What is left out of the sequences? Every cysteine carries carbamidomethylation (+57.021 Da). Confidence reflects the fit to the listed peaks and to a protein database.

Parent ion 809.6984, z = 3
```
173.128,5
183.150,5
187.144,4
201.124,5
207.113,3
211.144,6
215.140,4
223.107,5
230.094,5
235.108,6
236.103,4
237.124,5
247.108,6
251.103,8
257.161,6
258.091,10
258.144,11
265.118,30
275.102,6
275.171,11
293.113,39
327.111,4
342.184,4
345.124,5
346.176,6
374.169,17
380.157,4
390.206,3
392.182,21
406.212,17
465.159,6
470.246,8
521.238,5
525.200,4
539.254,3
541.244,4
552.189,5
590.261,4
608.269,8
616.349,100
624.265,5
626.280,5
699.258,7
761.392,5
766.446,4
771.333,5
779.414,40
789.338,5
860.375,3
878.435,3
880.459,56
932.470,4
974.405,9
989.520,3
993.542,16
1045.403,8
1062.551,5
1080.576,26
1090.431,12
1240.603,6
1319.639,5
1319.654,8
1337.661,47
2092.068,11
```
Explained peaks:
| m/z | ion |
|---|---|
| 275.171 | y2 +QK |
| 406.212 | y3 +M |
| 616.349 | y5 +PL |
| 779.414 | y6 +Y |
| 390.206 | y6²⁺ |
| 880.459 | y7 +T |
| 993.542 | y8 +L |
| 1080.576 | y9 +S |
| 1240.603 | y10 +C |
| 1337.661 | y11 +P |
| 293.113 | b2 +EY |
| 392.182 | b3 +V |
| 539.254 | b4 +F |
| 626.280 | b5 +S |
| 789.338 | b6 +Y |
| 860.375 | b7 +A |
| 1090.431 | b9 +DD |
| 257.161 | y2-H2O |
| 258.144 | y2-NH3 |
| 1062.551 | y9-H2O |
| 1319.654 | y11-H2O |
| 275.102 | b2-H2O |
| 374.169 | b3-H2O |
| 521.238 | b4-H2O |
| 608.269 | b5-H2O |
| 771.333 | b6-H2O |
| 265.118 | a2 |
| 173.128 | internal-SL-CO |
| 183.150 | internal-PL-CO |
| 187.144 | internal-LT-CO |
| 201.124 | internal-SL |
| 207.113 | internal-FS-CO |
| 211.144 | internal-PL |
| 215.140 | internal-LT |
| 223.107 | internal-SY-CO |
| 230.094 | internal-PC-CO |
| 235.108 | internal-FS |
| 251.103 | internal-SY |
| 258.091 | internal-PC |
| 327.111 | internal-PCS-H2O |
| 342.184 | internal-PLM |
| 345.124 | internal-PCS |
| 465.159 | internal-YADD |
| 470.246 | internal-PLMQ |
Peptide call: EYVFSYADDPCSLTYPLMQK
Estimated confidence: near certain, 99%
Modifications: only the fixed ones; Matched intensity: 85%; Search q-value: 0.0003; Order not fixed by the main ion series: E1-Y2, P16-L17, Q19-K20

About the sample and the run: organism=Arabidopsis thaliana. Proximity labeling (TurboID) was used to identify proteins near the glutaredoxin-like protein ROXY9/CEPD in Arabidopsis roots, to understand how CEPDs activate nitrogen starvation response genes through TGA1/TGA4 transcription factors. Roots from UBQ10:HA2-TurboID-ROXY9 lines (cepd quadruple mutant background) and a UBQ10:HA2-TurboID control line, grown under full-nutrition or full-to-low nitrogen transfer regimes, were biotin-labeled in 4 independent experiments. Recorded for this sample: strain: Col-0; material: root; treatment: biotin 150 µM, 1 h; extract: streptavidin pull-down of biotinylated proteins. The sample was digested using trypsin. Data acquired on Q Exactive HF. Processing: isotope clusters collapsed and converted to charge 1; other peaks left as measured.